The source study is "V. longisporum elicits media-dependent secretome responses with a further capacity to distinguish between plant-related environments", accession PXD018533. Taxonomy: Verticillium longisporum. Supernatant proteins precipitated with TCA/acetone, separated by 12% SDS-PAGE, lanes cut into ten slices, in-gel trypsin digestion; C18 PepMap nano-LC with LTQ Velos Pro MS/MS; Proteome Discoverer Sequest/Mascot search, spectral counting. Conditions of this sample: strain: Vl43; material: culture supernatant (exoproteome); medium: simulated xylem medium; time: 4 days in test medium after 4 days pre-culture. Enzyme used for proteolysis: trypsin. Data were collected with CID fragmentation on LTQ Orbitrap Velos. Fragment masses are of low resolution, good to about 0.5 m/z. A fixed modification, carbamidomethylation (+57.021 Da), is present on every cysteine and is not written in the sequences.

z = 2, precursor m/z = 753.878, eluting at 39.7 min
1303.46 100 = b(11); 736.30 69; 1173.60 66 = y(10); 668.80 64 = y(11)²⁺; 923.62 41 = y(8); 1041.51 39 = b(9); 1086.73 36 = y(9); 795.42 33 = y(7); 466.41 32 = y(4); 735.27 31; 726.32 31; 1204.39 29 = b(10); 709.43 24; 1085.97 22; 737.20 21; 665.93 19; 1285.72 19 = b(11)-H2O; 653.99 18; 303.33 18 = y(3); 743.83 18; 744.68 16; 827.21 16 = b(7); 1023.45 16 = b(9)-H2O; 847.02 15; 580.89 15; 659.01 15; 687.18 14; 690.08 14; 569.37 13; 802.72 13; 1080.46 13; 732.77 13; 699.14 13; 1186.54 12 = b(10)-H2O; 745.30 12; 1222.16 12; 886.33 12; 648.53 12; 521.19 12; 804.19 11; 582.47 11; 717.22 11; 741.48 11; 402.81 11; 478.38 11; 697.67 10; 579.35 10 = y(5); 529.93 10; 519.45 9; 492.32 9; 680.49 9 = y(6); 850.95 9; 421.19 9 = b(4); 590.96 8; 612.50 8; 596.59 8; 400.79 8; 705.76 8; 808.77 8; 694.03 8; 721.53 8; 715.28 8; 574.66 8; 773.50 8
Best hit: GLYSYQDTLYVGK, probability 99%
Calculated mass: 1505.7402 Da; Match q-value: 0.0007; Observed mass: 1505.741 Da; Peptide ends: one end was not made by the enzyme